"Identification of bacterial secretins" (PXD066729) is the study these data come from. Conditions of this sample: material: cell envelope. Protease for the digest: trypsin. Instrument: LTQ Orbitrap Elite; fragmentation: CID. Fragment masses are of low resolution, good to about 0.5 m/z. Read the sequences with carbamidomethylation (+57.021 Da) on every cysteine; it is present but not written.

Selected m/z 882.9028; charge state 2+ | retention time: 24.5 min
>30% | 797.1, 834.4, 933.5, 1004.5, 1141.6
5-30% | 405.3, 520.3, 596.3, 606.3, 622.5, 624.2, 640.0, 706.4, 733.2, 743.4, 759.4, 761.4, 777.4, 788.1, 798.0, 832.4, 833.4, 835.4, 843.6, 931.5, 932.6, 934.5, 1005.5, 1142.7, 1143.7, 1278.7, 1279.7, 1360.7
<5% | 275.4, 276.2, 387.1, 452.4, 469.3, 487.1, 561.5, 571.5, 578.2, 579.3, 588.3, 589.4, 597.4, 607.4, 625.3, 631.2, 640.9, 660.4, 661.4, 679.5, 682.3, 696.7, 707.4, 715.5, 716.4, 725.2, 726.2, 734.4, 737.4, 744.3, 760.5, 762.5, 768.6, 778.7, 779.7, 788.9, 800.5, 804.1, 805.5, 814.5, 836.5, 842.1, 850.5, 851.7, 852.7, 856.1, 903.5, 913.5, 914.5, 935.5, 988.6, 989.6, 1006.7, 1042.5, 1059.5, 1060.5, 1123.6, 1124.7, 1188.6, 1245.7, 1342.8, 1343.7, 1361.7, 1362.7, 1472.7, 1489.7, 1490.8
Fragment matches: {"y(15)²⁺": 797.1, "y(10)": 1141.6, "y(9)": 1004.5, "y(7)": 834.4, "y(8)": 933.5, "y(9) 13C": 1005.5, "b(9)": 832.4, "y(10) 13C": 1142.7, "y(7) 13C": 835.4, "y(15)-H2O²⁺": 788.1, "b(10)": 931.5, "b(8)": 761.4, "b(7)": 624.2, "y(11)²⁺": 640.0, "y(3)": 405.3, "b(7)-H2O": 606.3, "y(11)": 1278.7, "y(8) 13C": 934.5, "y(6)": 777.4, "b(8)-H2O": 743.4, "y(5)": 706.4, "b(9) 13C": 833.4, "b(14)": 1360.7, "b(10) 13C": 932.6, "a(7)": 596.3, "y(11) 13C": 1279.7, "y(4)": 520.3, "b(8) 13C": 762.5, "y(2)": 276.2, "b(9)-H2O": 814.5, "b(15)": 1489.7, "b(10)-H2O": 913.5, "y(5) 13C": 707.4, "b(12)": 1059.5, "b(14) 13C": 1361.7, "b(15) 13C": 1490.8, "b(11)": 988.6, "b(13)": 1245.7, "b(7) 13C": 625.3, "b(6)-H2O": 469.3, "b(12) 13C": 1060.5, "y(10)-H2O": 1123.6, "b(7)-H2O 13C": 607.4, "b(8)-H2O 13C": 744.3, "b(11) 13C": 989.6}
Candidate: GDGSGLHHAVGAWDETR
Reliability: confident, 99%
Other candidates: none found
Mods: none
Elemental formula: C74H109N25O26
Calculated mass: 1763.7976 Da
Error: -3.7 ppm
Matched intensity: 79%
Cleavages seen: 11 of 16
Order not shown by the fragments: G1-D2, G3-L6, T16-R17